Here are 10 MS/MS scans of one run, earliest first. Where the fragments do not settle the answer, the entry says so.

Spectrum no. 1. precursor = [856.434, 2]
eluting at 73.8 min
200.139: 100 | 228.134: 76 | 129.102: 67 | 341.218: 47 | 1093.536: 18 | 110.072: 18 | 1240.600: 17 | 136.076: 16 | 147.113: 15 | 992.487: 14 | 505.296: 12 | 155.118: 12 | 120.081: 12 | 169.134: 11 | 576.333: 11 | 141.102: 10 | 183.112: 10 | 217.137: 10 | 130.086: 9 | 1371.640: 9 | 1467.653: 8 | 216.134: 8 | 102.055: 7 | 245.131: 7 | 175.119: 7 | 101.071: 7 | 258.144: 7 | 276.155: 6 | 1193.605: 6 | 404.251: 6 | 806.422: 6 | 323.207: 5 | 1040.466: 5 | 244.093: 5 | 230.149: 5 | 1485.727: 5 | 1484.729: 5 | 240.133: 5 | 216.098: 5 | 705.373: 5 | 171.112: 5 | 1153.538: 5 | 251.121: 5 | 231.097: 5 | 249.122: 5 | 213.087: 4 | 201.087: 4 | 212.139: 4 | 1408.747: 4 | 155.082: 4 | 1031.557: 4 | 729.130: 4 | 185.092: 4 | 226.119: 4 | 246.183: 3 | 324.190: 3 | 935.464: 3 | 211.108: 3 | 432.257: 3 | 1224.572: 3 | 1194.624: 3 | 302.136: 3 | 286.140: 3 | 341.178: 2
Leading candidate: NILMFTGETEATKEK (confidence 99%)
Theoretical neutral mass: 1710.8498 Da; Protein: RNA polymerase-associated protein CTR9 homolog (CTR9, Q6PD62)
Peak identities: 147.113 (y1) | 276.155 (y2) | 404.251 (y3) | 505.296 (y4) | 576.333 (y5) | 705.373 (y6) | 806.422 (y7) | 935.464 (y8) | 992.487 (y9) | 1093.536 (y10) | 1240.600 (y11) | 1371.640 (y12) | 1484.729 (y13) | 228.134 (b2) | 341.218 (b3) | 129.102 (y1-H2O) | 130.086 (y1-NH3) | 258.144 (y2-H2O) | 211.108 (b2-NH3) | 323.207 (b3-H2O) | 324.190 (b3-NH3) | 200.139 (a2) | 201.087 (internal-EA) | 212.139 (internal-TK-H2O) | 213.087 (internal-ET-H2O) | 217.137 (internal-LM-CO) | 230.149 (internal-TK) | 231.097 (internal-ET) | 245.131 (internal-LM) | 249.122 (internal-FT) | 302.136 (internal-TEA) | 102.055 (immonium E) | 120.081 (immonium F) | 1485.727 (y13 isotope)

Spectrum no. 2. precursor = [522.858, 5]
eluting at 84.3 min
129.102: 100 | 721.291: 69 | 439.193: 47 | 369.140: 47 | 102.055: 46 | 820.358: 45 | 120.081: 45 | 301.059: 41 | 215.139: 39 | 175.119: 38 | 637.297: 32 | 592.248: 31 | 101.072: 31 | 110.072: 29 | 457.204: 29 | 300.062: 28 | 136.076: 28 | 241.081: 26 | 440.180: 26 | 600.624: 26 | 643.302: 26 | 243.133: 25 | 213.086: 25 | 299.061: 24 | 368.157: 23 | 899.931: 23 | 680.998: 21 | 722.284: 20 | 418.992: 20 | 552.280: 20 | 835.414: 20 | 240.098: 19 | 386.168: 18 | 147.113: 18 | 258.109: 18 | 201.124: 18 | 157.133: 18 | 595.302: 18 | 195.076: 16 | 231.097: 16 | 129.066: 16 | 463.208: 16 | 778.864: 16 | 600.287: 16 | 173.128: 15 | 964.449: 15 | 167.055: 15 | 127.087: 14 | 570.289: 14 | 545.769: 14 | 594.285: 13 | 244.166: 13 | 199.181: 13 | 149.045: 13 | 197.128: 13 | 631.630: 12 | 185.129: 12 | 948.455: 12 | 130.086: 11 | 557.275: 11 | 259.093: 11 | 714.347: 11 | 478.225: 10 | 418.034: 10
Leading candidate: QEQALLEEIERHGEKVEEC[+57.0215]QR (confidence 99%)
Theoretical neutral mass: 2609.2504 Da; Protein: Plectin (PLEC, Q15149)
Peak identities: 175.119 (y1) | 463.208 (y3) | 592.248 (y4) | 721.291 (y5) | 820.358 (y6) | 948.455 (y7) | 714.347 (y11++) | 778.864 (y12++) | 835.414 (y13++) | 557.275 (y13+++) | 899.931 (y14++) | 600.287 (y14+++) | 964.449 (y15++) | 643.302 (y15+++) | 680.998 (y16+++) | 258.109 (b2) | 386.168 (b3) | 457.204 (b4) | 570.289 (b5) | 240.098 (b2-H2O) | 241.081 (b2-NH3) | 368.157 (b3-H2O) | 369.140 (b3-NH3) | 439.193 (b4-H2O) | 440.180 (b4-NH3) | 552.280 (b5-H2O) | 101.072 (a1) | 157.133 (internal-AL-CO) | 185.129 (internal-AL) | 215.139 (internal-LE-CO) | 231.097 (internal-EE-CO) | 243.133 (internal-LE) | 259.093 (internal-EE) | 102.055 (immonium E) | 110.072 (immonium H) | 600.624 (y14+++ isotope)

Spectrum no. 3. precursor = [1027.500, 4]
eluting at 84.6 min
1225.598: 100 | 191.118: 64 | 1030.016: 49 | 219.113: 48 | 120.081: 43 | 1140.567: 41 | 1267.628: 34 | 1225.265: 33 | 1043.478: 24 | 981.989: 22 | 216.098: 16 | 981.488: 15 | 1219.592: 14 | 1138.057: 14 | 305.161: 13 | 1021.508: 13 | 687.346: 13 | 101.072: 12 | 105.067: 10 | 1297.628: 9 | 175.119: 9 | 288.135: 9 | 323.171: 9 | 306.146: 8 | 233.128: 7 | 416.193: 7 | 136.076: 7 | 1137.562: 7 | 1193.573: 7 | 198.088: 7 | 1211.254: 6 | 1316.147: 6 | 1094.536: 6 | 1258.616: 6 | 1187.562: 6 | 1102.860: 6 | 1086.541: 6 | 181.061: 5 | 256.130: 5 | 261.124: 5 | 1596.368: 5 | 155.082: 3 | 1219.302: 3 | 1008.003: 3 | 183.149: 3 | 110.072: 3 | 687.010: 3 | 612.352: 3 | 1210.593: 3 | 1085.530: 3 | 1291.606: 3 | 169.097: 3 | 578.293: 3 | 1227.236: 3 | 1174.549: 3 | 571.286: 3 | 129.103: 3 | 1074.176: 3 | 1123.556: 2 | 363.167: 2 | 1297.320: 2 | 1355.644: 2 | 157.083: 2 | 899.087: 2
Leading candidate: AFSQPGTISRPTSQDPYSQPPGTPRPVVDSYSQSSGTAR (confidence 90%)
Theoretical neutral mass: 4105.9730 Da; Protein: Histone-lysine N-methyltransferase 2C (KMT2C, Q8NEZ4)
Peak identities: 175.119 (y1) | 578.293 (y6) | 1043.478 (y10) | 981.488 (y19++) | 1030.016 (y20++) | 687.010 (y20+++) | 1137.562 (y22++) | 1267.628 (y24++) | 1225.265 (y35+++) | 219.113 (b2) | 306.146 (b3) | 1021.508 (y20-NH3++) | 1085.530 (y21-NH3++) | 1210.593 (y23-NH3++) | 1258.616 (y24-H2O++) | 288.135 (b3-H2O) | 416.193 (b4-H2O) | 191.118 (a2) | 155.082 (internal-PG) | 198.088 (internal-SQ-H2O) | 216.098 (internal-SQ) | 233.128 (internal-PY-CO) | 256.130 (internal-PGT) | 261.124 (internal-PY) | 323.171 (internal-QPP) | 363.167 (internal-FSQ) | 612.352 (internal-PGTISR) | 101.072 (immonium Q) | 120.081 (immonium F) | 136.076 (immonium Y) | 981.989 (y19++ isotope) | 1138.057 (y22++ isotope) | 1225.598 (y35+++ isotope)

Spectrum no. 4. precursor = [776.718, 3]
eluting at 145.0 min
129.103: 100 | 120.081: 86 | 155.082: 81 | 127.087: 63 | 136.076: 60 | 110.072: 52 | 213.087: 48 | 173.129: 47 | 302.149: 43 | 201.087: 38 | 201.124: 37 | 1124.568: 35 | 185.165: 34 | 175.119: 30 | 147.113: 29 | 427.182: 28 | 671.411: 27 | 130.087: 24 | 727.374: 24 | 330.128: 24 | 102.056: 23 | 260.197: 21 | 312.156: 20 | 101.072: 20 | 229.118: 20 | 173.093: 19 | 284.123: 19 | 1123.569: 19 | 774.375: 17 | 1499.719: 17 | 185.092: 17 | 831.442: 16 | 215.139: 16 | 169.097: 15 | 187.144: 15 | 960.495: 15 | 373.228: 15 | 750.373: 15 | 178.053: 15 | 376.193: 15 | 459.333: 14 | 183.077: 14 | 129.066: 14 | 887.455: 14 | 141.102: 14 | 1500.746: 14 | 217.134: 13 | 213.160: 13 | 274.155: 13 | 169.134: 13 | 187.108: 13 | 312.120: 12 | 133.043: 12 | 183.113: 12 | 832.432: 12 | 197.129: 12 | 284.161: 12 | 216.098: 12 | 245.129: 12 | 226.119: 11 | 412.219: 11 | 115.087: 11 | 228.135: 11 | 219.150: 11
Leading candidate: GPFVEAEVPDVDLEC[+57.0215]PDAKLK (confidence 90%)
Theoretical neutral mass: 2327.1355 Da; Protein: Neuroblast differentiation-associated protein AHNAK (AHNAK, Q09666)
Peak identities: 147.113 (y1) | 260.197 (y2) | 459.333 (y4) | 671.411 (y6) | 831.442 (y7) | 960.495 (y8) | 750.373 (y13++) | 155.082 (b2) | 302.149 (b3) | 129.103 (y1-H2O) | 130.087 (y1-NH3) | 127.087 (a2) | 274.155 (a3) | 284.123 (internal-PDA) | 312.120 (internal-EAE-H2O) | 312.156 (internal-VPD) | 330.128 (internal-EAE) | 412.219 (internal-PDAK) | 427.182 (internal-PDVD) | 102.056 (immonium E) | 120.081 (immonium F) | 133.043 (immonium C(cam))

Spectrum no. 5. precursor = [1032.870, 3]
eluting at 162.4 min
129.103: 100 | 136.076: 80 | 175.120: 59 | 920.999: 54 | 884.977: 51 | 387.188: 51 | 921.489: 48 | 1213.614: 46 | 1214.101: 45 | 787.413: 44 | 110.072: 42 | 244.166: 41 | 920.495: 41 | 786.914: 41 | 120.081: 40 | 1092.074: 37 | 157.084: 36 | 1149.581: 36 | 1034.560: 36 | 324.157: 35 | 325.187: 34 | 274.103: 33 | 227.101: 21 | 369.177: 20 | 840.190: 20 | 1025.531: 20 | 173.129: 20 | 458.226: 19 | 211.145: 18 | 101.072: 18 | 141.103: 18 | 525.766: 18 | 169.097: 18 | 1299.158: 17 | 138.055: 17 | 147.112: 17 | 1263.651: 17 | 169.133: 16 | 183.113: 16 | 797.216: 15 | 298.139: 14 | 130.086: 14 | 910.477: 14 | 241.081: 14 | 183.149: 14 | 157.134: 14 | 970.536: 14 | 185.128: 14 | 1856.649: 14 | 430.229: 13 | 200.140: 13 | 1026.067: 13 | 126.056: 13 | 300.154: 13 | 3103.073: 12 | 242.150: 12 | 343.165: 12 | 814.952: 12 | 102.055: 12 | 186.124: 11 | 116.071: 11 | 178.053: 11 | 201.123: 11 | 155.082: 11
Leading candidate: LSDALAVEDDQ[+0.9840]VAPVPLNVVETSSSVRER (confidence 75%) / LSDALAVEDDQVAPVPLN[+0.9840]VVETSSSVRER (confidence 15%)
These differ only in where the modification sits.
Protein: Kinectin (KTN1, Q86UP2)
Peak identities, taking the likeliest candidate: 175.120 (y1) | 921.489 (y8) | 525.766 (y9++) | 1149.581 (y10) | 786.914 (y14++) | 884.977 (y16++) | 920.495 (y17++) | 1034.560 (y19++) | 1092.074 (y20++) | 1214.101 (y22++) | 1263.651 (y23++) | 1299.158 (y24++) | 201.123 (b2) | 387.188 (b4) | 1025.531 (y19-H2O++) | 183.113 (b2-H2O) | 298.139 (b3-H2O) | 369.177 (b4-H2O) | 173.129 (a2) | 274.103 (internal-SDA) | 300.154 (internal-DAL) | 325.187 (internal-PLN) | 102.055 (immonium E) | 787.413 (y14++ isotope) | 920.999 (y17++ isotope)

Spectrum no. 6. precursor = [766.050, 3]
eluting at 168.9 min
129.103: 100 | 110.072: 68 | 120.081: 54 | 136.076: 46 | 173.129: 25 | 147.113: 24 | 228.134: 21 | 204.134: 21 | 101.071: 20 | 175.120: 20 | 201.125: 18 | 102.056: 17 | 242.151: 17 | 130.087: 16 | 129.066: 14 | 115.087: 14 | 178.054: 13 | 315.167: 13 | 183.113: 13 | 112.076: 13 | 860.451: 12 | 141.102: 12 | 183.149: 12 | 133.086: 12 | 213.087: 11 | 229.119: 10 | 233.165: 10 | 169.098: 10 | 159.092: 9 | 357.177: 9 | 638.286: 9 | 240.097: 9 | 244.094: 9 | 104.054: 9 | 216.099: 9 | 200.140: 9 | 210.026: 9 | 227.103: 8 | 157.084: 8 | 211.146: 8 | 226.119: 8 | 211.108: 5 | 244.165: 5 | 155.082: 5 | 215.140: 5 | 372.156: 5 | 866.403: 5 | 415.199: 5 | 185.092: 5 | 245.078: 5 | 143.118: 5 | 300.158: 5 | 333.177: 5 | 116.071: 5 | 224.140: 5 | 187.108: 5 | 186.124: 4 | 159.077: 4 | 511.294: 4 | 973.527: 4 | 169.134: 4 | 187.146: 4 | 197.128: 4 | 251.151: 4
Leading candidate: LNEQYEHASIHLWDLLEGK with an M+1 precursor (confidence 85%) / LNEQ[+0.9840]YEHASIHLWDLLEGK (confidence 5%)
Deamidation and a 13C precursor both add about 1 Da.
Theoretical neutral mass: 2294.1331 Da; Protein: Caprin-1 (CAPRIN1, Q14444)
Peak identities, taking the likeliest candidate: 147.113 (y1) | 204.134 (y2) | 333.177 (y3) | 860.451 (y7) | 973.527 (y8) | 228.134 (b2) | 357.177 (b3) | 129.103 (y1-H2O) | 130.087 (y1-NH3) | 186.124 (y2-H2O) | 187.108 (y2-NH3) | 315.167 (y3-H2O) | 211.108 (b2-NH3) | 200.140 (a2) | 415.199 (internal-LWD) | 101.071 (immonium Q) | 102.056 (immonium E) | 110.072 (immonium H) | 136.076 (immonium Y) | 159.092 (immonium W)

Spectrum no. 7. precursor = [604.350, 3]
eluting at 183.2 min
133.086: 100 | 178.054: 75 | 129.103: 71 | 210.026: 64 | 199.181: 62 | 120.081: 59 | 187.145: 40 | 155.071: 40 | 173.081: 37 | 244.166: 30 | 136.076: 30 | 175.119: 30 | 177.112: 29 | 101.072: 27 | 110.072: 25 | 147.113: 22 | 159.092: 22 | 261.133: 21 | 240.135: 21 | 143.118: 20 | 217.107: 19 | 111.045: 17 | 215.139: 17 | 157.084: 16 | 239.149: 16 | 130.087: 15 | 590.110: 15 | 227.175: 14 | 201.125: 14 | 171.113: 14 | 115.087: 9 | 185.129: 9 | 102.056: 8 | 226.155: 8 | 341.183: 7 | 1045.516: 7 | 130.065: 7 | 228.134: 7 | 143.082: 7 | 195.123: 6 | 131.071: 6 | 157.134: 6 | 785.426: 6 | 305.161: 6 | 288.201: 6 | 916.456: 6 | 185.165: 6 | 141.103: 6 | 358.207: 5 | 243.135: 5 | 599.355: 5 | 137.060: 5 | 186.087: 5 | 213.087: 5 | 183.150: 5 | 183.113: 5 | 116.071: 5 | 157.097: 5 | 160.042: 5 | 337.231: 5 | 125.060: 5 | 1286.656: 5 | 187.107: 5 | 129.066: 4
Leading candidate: LLAVQKLEMWLQNPK (confidence 90%)
Theoretical neutral mass: 1810.0175 Da; Protein: Integrator complex subunit 1 (INTS1, Q8N201)
Peak identities: 147.113 (y1) | 244.166 (y2) | 358.207 (y3) | 599.355 (y5) | 785.426 (y6) | 916.456 (y7) | 1045.516 (y8) | 227.175 (b2) | 129.103 (y1-H2O) | 130.087 (y1-NH3) | 226.155 (y2-H2O) | 341.183 (y3-NH3) | 199.181 (a2) | 101.072 (immonium Q) | 102.056 (immonium E) | 159.092 (immonium W)

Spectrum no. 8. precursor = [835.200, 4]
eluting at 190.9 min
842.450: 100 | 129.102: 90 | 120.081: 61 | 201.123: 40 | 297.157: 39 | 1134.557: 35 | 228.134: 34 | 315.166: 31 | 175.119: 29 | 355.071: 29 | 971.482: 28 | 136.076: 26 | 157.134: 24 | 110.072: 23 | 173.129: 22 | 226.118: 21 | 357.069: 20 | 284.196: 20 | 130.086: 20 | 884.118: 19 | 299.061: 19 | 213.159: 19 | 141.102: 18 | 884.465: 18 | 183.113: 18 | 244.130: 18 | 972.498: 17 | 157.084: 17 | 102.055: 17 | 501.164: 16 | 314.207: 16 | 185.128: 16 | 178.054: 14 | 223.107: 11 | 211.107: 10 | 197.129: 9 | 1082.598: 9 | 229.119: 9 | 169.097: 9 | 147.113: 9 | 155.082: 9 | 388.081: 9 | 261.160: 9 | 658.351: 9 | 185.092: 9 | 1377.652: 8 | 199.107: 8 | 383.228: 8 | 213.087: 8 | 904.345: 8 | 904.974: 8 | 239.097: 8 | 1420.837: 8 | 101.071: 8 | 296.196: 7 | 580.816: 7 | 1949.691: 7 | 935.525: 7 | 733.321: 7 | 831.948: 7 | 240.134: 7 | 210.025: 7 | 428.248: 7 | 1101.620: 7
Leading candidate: LNSLLFPPARPDQVQGLIDKYEPSGINAQR with an M+1 precursor (confidence 90%)
Theoretical neutral mass: 3335.7626 Da; Protein: 1-phosphatidylinositol 4,5-bisphosphate phosphodiesterase beta-2 (PLCB2, Q00722)
Peak identities: 175.119 (y1) | 658.351 (y6) | 842.450 (y8) | 971.482 (y9) | 1134.557 (y10) | 1377.652 (y12) | 228.134 (b2) | 315.166 (b3) | 428.248 (b4) | 211.107 (b2-NH3) | 297.157 (b3-H2O) | 935.525 (b9-H2O) | 284.196 (internal-GLI) | 296.196 (internal-SLL-H2O) | 314.207 (internal-SLL) | 101.071 (immonium Q) | 102.055 (immonium E) | 120.081 (immonium F) | 136.076 (immonium Y)

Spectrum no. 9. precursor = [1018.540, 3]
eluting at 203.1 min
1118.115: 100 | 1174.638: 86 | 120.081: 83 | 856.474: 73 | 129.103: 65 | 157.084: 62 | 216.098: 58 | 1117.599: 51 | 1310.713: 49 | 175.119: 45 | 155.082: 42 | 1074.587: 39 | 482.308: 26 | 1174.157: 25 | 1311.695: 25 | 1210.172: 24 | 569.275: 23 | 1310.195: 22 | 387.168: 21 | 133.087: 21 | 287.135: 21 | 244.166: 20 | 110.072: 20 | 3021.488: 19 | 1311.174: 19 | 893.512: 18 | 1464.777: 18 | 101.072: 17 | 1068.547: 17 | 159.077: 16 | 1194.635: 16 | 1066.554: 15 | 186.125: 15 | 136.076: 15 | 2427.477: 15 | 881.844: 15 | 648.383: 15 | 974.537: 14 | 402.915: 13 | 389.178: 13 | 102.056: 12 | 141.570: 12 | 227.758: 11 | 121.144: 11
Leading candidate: TGGAFSNALSSLN[+0.9840]VLRPGEIPDAAFIHAAR (confidence 85%) / TGGAFSNALSSLNVLRPGEIPDAAFIHAAR with an M+1 precursor (confidence 5%)
Deamidation and a 13C precursor both add about 1 Da.
Theoretical neutral mass: 3052.5730 Da; Protein: PAX3- and PAX7-binding protein 1 (PAXBP1, Q9Y5B6)
Peak identities, taking the likeliest candidate: 175.119 (y1) | 856.474 (y8) | 1068.547 (y10) | 1464.777 (y14) | 974.537 (y18++) | 1074.587 (y20++) | 1118.115 (y21++) | 1174.638 (y22++) | 1210.172 (y23++) | 1310.713 (y25++) | 159.077 (b2) | 216.098 (b3) | 287.135 (b4) | 155.082 (internal-PG) | 102.056 (immonium E) | 110.072 (immonium H) | 120.081 (immonium F)

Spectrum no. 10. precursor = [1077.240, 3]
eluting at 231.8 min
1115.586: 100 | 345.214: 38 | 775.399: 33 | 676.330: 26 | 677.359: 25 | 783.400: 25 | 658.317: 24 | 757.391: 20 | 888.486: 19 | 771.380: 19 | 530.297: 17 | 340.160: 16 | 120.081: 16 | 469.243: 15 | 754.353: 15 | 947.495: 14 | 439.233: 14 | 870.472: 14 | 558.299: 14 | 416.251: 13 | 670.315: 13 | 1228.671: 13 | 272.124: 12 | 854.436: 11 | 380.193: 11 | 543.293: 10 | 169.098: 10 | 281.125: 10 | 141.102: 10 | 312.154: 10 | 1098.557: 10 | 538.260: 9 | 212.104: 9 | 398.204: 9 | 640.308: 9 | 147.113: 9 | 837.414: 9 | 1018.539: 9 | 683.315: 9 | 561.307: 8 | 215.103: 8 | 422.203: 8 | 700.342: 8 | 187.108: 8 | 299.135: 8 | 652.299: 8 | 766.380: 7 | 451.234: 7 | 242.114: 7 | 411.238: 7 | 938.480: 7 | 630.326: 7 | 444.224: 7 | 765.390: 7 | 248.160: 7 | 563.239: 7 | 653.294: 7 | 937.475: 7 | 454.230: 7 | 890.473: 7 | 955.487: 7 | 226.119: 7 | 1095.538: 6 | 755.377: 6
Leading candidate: DVGFGSLVIPGGSVASNLATSALPAGNVFNAPTK with an M+1 precursor (confidence 90%)
Theoretical neutral mass: 3227.6826 Da; Protein: SR-related and CTD-associated factor 8 (SCAF8, Q9UPN6)
Peak identities: 147.113 (y1) | 248.160 (y2) | 345.214 (y3) | 416.251 (y4) | 530.297 (y5) | 677.359 (y6) | 890.473 (y8) | 947.495 (y9) | 1018.539 (y10) | 1115.586 (y11) | 558.299 (y11++) | 1228.671 (y12) | 215.103 (b2) | 272.124 (b3) | 676.330 (b7) | 775.399 (b8) | 888.486 (b9) | 1098.557 (y11-NH3) | 658.317 (b7-H2O) | 757.391 (b8-H2O) | 870.472 (b9-H2O) | 187.108 (a2) | 141.102 (internal-PA-CO) | 169.098 (internal-PA) | 212.104 (internal-PGG) | 226.119 (internal-PAG) | 299.135 (internal-PGGS) | 340.160 (internal-PAGN) | 398.204 (internal-PGGSV) | 439.233 (internal-PAGNV) | 469.243 (internal-PGGSVA) | 120.081 (immonium F)

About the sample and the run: The material is from Homo sapiens. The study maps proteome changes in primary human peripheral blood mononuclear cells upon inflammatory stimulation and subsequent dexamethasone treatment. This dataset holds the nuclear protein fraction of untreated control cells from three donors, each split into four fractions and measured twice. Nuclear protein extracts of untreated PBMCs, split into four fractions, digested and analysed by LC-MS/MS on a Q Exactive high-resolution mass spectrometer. Sample conditions: material: peripheral blood mononuclear cells; treatment: untreated control; extract: nuclear proteins; method: Q Exactive LC-MS/MS. Proteolysis: trypsin. For these spectra the fragmentation method was HCD.